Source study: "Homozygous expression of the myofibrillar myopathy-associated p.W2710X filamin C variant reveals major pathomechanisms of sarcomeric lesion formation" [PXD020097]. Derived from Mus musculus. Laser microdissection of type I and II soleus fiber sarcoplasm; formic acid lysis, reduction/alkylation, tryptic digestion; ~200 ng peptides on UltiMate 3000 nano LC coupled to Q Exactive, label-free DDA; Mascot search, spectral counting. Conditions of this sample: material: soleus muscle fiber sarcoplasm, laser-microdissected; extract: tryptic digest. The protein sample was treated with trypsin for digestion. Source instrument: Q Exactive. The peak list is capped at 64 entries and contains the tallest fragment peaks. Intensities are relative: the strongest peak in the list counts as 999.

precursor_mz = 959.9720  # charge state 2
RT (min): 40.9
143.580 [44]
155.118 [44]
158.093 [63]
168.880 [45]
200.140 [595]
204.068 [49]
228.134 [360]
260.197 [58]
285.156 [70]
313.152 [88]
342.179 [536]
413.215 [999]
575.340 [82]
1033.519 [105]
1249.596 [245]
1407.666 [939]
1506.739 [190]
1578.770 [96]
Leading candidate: [+57.0215]-AVNAVGTSENSQESEVIK - weak
Identified fragments: 413.22 b4; 1407.67 y13; 200.14 a2; 342.18 b3; 228.13 b2; 1249.60 y11; 1506.74 y14; 1033.52 y9; 575.34 y5; 285.16 int VNA; 260.20 y2